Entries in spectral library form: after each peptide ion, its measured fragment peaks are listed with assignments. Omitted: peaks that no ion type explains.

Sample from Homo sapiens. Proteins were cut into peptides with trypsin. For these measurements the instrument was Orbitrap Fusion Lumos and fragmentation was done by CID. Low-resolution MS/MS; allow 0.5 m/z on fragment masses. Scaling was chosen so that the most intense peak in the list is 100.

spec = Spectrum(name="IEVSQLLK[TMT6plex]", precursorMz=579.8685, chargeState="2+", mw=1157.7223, peaks={215.09: (5, "a2+"), 243.12: (14, "b2+"), 342.23: (10, "b3+"), 376.21: (85, "y1+"), 377.21: (6, "y1+ 13C"), 458.72: (19, "y6++"), 489.36: (100, "y2+"), 490.34: (14, "y2+ 13C"), 539.18: (8, "b5-H2O+"), 557.25: (20, "b5+"), 558.15: (6, "b5+ 13C"), 571.00: (26, "precursor-H2O++"), 602.46: (40, "y3+"), 603.33: (5, "y3+ 13C"), 652.29: (10, "b6-H2O+"), 653.27: (12, "b6-NH3+"), 670.31: (45, "b6+"), 671.33: (11, "b6+ 13C"), 730.49: (10, "y4+"), 755.44: (7, "a7+"), 765.42: (7, "b7-H2O+"), 783.42: (34, "b7+"), 784.42: (9, "b7+ 13C"), 817.49: (28, "y5+"), 818.53: (7, "y5+ 13C"), 916.57: (10, "y6+")})
Assignment confidence: 0.90
Also possible: LEVSQILK[TMT6plex] (0.05)